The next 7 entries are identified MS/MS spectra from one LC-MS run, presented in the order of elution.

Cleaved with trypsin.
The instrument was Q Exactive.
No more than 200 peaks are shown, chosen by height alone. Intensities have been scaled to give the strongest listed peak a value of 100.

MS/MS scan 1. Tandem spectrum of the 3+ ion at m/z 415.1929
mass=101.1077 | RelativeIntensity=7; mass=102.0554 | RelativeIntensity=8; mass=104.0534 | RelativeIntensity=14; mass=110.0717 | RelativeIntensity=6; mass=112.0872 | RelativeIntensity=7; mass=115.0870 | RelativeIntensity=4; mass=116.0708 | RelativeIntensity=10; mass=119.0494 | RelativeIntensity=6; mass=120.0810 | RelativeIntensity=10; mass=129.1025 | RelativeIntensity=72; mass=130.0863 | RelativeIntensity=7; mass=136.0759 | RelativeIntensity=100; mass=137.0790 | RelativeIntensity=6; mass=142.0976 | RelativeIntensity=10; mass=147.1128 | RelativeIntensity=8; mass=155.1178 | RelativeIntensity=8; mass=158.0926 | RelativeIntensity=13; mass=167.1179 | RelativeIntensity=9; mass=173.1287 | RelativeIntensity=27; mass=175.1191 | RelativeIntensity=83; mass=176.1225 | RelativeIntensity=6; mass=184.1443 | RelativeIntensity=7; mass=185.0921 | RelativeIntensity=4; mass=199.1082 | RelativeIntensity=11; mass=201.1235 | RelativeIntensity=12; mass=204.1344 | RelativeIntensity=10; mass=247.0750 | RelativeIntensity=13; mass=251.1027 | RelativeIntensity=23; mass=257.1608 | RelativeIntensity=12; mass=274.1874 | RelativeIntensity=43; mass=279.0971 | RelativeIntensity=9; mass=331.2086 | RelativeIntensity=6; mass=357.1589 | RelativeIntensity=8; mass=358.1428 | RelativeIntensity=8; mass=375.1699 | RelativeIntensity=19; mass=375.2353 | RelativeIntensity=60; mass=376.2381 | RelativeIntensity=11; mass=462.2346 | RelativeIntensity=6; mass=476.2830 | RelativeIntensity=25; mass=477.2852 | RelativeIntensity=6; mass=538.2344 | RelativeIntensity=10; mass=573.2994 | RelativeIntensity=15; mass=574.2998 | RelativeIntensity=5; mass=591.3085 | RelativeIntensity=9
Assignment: KMDYDDTTVR 0.99
Marked peaks: 101.1077 is a1, 104.0534 is M immonium, 112.0872 is R-NH3 immonium, 136.0759 is Y immonium, 137.0790 is Y immonium iso1, 158.0926 is y1-NH3, 173.1287 is int. TV-CO, 175.1191 is y1, 176.1225 is y1 iso1, 201.1235 is int. TV, 247.0750 is int. MD, 251.1027 is int. DY-CO, 257.1608 is y2-NH3, 274.1874 is y2, 279.0971 is int. DY, 357.1589 is b3-H2O, 358.1428 is b3-NH3, 375.1699 is b3, 375.2353 is y3, 376.2381 is y3 iso1, 476.2830 is y4, 477.2852 is y4 iso1, 538.2344 is b4, 573.2994 is y5-H2O, 574.2998 is y5-H2O iso1, 591.3085 is y5

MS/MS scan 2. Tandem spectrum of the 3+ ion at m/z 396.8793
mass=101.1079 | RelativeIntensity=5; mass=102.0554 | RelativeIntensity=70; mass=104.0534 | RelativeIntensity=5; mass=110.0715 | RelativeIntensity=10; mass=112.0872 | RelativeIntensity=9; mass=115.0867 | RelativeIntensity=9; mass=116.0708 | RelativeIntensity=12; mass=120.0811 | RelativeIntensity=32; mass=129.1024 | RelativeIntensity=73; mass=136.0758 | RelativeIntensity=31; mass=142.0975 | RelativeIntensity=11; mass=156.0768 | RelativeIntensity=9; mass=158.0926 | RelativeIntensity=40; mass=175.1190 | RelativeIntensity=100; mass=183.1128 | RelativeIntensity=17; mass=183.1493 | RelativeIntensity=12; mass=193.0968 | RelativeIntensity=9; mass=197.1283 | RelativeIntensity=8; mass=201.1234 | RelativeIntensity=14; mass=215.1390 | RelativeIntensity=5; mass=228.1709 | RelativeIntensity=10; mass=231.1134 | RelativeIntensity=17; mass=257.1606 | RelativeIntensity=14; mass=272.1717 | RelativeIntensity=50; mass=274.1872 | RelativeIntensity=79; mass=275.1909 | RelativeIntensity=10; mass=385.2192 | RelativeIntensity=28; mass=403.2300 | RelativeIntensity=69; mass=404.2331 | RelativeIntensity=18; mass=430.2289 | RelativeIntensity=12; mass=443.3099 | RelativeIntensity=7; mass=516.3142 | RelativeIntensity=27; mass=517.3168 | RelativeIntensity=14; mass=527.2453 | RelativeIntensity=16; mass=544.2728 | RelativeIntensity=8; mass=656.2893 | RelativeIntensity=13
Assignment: KVSDNELEVR 0.99
Marked peaks: 101.1079 is a1, 102.0554 is E immonium, 112.0872 is R-NH3 immonium, 158.0926 is y1-NH3, 175.1190 is y1, 228.1709 is b2, 257.1606 is y2-NH3, 274.1872 is y2, 275.1909 is y2 iso1, 385.2192 is y3-H2O, 403.2300 is y3, 404.2331 is y3 iso1, 430.2289 is b4, 516.3142 is y4, 517.3168 is y4 iso1, 527.2453 is b5-NH3, 544.2728 is b5, 656.2893 is b6-NH3

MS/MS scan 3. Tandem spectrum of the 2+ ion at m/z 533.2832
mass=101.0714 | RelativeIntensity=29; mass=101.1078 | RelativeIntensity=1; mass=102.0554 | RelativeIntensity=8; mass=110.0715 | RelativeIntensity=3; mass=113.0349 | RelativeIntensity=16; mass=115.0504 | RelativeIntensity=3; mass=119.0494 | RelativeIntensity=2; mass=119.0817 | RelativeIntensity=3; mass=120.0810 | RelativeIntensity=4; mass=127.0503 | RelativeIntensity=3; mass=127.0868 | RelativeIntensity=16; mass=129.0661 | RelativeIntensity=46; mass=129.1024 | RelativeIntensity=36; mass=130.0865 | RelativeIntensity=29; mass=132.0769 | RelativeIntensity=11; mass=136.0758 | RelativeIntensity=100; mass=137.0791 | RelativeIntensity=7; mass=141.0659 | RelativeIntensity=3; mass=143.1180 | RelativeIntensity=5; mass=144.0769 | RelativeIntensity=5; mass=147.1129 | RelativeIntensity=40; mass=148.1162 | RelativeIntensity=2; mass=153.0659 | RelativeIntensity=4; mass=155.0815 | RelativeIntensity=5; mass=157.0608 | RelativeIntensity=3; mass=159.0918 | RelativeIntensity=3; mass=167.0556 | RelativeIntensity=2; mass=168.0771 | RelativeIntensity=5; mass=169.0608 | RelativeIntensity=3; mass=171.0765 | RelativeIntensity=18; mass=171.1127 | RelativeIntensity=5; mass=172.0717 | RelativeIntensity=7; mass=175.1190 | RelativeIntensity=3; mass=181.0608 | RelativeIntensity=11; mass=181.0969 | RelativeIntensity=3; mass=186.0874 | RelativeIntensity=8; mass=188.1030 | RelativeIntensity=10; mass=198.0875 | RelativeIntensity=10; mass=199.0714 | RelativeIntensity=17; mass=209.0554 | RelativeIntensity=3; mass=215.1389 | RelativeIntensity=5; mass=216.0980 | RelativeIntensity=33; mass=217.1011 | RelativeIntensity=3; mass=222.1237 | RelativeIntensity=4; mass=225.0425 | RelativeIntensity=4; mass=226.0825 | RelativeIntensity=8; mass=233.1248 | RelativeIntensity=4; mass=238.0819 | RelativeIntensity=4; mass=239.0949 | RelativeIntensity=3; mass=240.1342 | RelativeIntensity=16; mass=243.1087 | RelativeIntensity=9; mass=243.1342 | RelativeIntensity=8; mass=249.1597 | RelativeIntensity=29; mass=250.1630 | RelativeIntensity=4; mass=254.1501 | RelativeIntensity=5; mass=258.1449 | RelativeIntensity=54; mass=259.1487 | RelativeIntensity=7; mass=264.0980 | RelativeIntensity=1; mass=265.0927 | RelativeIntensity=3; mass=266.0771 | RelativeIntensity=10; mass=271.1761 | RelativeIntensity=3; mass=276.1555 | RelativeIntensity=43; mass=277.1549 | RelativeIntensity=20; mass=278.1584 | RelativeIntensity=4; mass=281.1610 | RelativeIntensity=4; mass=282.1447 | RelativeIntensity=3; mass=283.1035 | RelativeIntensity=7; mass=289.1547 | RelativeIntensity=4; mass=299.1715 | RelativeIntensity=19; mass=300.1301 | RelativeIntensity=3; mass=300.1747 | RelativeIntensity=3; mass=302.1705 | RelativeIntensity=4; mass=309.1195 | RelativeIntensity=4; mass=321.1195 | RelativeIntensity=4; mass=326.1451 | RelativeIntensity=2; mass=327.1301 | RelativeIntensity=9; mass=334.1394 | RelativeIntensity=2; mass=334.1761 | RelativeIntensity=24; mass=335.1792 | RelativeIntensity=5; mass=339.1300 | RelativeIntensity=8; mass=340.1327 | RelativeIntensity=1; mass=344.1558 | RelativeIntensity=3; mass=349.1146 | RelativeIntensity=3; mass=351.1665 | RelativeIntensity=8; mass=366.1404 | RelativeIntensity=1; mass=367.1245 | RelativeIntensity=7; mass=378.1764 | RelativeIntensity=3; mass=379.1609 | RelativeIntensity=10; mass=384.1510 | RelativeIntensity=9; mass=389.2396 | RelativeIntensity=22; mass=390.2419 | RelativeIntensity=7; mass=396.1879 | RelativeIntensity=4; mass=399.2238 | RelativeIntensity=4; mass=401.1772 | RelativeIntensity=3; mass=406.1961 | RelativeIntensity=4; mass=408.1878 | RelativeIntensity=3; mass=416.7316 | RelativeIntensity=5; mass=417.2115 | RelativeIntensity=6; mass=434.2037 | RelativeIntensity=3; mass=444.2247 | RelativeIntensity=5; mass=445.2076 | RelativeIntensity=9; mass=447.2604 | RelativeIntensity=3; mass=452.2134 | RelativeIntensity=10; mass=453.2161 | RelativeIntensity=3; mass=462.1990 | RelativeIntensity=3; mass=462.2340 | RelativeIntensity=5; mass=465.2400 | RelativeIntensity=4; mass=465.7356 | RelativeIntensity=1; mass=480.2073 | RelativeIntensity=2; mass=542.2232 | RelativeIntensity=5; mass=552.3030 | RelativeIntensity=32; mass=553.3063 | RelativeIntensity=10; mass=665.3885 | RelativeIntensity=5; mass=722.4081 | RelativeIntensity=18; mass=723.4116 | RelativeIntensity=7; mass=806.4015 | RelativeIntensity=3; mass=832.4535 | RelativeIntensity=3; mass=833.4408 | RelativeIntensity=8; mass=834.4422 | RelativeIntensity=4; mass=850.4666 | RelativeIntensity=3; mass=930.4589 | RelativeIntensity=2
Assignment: TNQGIYIEK 0.99
Marked peaks: 101.0714 is Q immonium, 101.1078 is K immonium, 102.0554 is E immonium, 129.1024 is y1-H2O, 130.0865 is y1-NH3, 136.0758 is Y immonium, 137.0791 is Y immonium iso1, 143.1180 is int. GI-CO, 147.1129 is y1, 148.1162 is y1 iso1, 171.1127 is int. GI, 186.0874 is int. QG, 188.1030 is a2, 198.0875 is b2-H2O, 199.0714 is b2-NH3, 215.1389 is int. IE-CO, 216.0980 is b2, 217.1011 is b2 iso1, 243.1087 is int. NQ, 243.1342 is int. IE, 249.1597 is int. IY-CO, 250.1630 is int. IY-CO iso1, 258.1449 is y2-H2O, 259.1487 is y2-H2O iso1, 276.1555 is y2, 277.1549 is int. IY, 278.1584 is int. IY iso1, 299.1715 is int. QGI, 300.1301 is int. NQG, 300.1747 is int. QGI iso1, 326.1451 is b3-H2O, 327.1301 is b3-NH3, 334.1761 is int. GIY, 335.1792 is int. GIY iso1, 344.1558 is b3, 384.1510 is b4-NH3, 389.2396 is y3, 390.2419 is int. IYI, 401.1772 is b4, 406.1961 is int. YIE, 416.7316 is y7-H2O^2, 447.2604 is int. GIYI, 462.2340 is int. QGIY, 552.3030 is y4, 553.3063 is y4 iso1, 665.3885 is y5, 722.4081 is y6, 723.4116 is y6 iso1, 832.4535 is y7-H2O, 833.4408 is y7-NH3, 834.4422 is y7-NH3 iso1, 850.4666 is y7

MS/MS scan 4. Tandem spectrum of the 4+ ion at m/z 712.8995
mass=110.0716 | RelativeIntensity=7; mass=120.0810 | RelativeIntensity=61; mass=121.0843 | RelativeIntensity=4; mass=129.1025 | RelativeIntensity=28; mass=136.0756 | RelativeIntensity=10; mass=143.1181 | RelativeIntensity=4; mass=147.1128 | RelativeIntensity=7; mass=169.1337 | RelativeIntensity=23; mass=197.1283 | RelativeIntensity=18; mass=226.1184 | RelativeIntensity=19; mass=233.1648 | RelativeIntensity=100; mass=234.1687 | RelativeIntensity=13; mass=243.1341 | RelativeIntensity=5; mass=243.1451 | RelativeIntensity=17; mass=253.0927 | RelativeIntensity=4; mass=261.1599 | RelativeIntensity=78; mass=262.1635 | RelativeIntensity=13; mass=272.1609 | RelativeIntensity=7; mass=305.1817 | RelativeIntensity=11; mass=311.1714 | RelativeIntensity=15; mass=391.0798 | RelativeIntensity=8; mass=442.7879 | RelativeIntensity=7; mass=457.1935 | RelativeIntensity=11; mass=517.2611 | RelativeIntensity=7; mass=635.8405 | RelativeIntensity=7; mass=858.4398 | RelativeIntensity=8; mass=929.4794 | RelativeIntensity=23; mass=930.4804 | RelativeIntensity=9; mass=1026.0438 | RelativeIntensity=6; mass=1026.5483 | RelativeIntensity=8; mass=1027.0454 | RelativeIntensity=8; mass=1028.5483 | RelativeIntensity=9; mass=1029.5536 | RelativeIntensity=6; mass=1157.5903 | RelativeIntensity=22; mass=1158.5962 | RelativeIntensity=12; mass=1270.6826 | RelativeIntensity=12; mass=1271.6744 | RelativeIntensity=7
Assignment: IFVPVNKPAGNGLTGLIEVANARPDGTK 0.90
Marked peaks: 120.0810 is F immonium, 121.0843 is F immonium iso1, 129.1025 is y1-H2O, 147.1128 is y1, 169.1337 is int. VP-CO, 197.1283 is int. VP, 226.1184 is int. PAG, 233.1648 is a2, 234.1687 is a2 iso1, 243.1341 is int. IE, 243.1451 is int. NK, 261.1599 is b2, 262.1635 is b2 iso1, 272.1609 is int. GLT, 305.1817 is y3, 311.1714 is int. PVN, 517.2611 is y5, 635.8405 is y12^2, 858.4398 is y8, 929.4794 is y9, 930.4804 is y9 iso1, 1026.0438 is y21^2, 1026.5483 is y21^2 iso1, 1027.0454 is y21^2 iso2, 1028.5483 is y10, 1029.5536 is y10 iso1, 1157.5903 is y11, 1158.5962 is y11 iso1, 1270.6826 is y12

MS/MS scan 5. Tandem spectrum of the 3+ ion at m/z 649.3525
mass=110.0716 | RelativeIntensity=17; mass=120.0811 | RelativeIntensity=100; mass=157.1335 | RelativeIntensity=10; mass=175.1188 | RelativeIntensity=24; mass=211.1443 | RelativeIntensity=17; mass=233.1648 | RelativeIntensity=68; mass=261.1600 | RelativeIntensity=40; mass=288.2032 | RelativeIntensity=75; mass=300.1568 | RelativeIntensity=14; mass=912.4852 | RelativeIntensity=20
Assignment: IFLADTPLYHISATDIR 0.90
Marked peaks: 110.0716 is H immonium, 120.0811 is F immonium, 175.1188 is y1, 211.1443 is int. PL, 233.1648 is a2, 261.1600 is b2, 288.2032 is y2, 300.1568 is int. LAD, 912.4852 is y8

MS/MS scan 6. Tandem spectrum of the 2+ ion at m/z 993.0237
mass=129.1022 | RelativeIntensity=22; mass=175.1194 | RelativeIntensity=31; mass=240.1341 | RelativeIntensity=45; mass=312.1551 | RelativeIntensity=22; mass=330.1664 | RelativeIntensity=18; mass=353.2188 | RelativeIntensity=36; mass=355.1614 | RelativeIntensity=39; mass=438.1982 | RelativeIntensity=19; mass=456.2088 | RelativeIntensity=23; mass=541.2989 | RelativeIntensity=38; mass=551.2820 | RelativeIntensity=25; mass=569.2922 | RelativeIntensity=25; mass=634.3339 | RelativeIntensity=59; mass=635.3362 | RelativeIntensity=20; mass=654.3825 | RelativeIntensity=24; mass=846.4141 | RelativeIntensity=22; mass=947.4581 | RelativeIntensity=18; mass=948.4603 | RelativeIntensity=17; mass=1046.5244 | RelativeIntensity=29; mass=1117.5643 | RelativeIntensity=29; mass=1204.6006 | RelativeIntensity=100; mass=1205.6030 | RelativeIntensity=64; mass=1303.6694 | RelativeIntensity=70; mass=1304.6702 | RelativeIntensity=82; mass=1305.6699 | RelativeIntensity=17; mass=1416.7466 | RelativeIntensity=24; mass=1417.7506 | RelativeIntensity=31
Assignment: (pyro)-QKDTLIVSAVTPDLNMTR 0.99
Marked peaks: 175.1194 is y1, 240.1341 is b2, 312.1551 is int. DTL-H2O, 330.1664 is int. DTL, 355.1614 is b3, 438.1982 is b4-H2O, 456.2088 is b4, 541.2989 is a5, 551.2820 is b5-H2O, 569.2922 is b5, 634.3339 is y5, 635.3362 is y5 iso1, 846.4141 is y7, 947.4581 is y8, 948.4603 is y8 iso1, 1046.5244 is y9, 1117.5643 is y10, 1204.6006 is y11, 1205.6030 is y11 iso1, 1303.6694 is y12, 1304.6702 is y12 iso1, 1305.6699 is y12 iso2, 1416.7466 is y13, 1417.7506 is y13 iso1

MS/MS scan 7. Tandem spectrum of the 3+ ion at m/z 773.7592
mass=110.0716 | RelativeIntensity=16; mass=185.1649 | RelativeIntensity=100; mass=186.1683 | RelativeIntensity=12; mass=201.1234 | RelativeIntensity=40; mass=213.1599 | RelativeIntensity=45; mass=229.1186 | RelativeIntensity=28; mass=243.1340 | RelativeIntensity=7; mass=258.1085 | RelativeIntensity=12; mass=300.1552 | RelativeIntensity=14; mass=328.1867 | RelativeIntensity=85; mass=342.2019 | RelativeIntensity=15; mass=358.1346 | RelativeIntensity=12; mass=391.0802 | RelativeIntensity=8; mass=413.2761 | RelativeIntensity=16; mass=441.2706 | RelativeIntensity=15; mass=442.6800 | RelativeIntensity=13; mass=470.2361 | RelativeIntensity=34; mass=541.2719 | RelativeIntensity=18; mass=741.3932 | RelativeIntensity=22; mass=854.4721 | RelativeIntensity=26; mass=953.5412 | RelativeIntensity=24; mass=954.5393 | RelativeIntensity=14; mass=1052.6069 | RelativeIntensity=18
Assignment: VIDIIEGAVNNEVVLSLAHGEK 0.90
Marked peaks: 110.0716 is H immonium, 185.1649 is a2, 186.1683 is a2 iso1, 201.1234 is int. LS, 213.1599 is b2, 229.1186 is int. ID, 243.1340 is int. IE, 258.1085 is int. EGA, 300.1552 is int. IEG, 328.1867 is b3, 342.2019 is int. IDI, 358.1346 is int. NNE, 413.2761 is a4, 441.2706 is b4, 470.2361 is y4, 541.2719 is y5, 741.3932 is y7, 854.4721 is y8, 953.5412 is y9, 954.5393 is y9 iso1, 1052.6069 is y10